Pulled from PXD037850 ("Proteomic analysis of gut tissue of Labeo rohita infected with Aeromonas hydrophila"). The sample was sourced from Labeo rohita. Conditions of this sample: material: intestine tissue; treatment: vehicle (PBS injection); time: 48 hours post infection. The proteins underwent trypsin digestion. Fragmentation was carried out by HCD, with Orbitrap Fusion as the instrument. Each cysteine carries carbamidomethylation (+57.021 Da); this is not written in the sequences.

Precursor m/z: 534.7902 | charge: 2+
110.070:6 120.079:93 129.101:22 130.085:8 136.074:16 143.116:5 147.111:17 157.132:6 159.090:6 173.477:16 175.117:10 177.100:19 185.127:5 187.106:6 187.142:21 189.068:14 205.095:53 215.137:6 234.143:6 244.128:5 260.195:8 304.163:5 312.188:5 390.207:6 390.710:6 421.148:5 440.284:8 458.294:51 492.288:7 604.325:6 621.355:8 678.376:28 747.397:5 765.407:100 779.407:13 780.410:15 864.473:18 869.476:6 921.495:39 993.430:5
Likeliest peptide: FGVSGYPTLK (very strong, 99%)
Mods: none
Elemental formula: C51H77N11O14
Theoretical neutral mass: 1067.5651 Da
Explained intensity: 80%
Bonds covered: 8 of 9
Fragment ions: 120.079 -> imm. F, 129.101 -> y1-H2O, 130.085 -> y1-NH3, 136.074 -> imm. Y, 147.111 -> y1, 177.100 -> a2, 187.106 -> int(VS), 187.142 -> int(TL-CO), 205.095 -> b2, 215.137 -> int(TL), 244.128 -> int(GVS), 260.195 -> y2, 304.163 -> b3, 312.188 -> int(PTL), 440.284 -> y4-H2O, 458.294 -> y4, 604.325 -> y5-NH3, 621.355 -> y5, 678.376 -> y6, 747.397 -> y7-H2O, 765.407 -> y7, 864.473 -> y8, 921.495 -> y9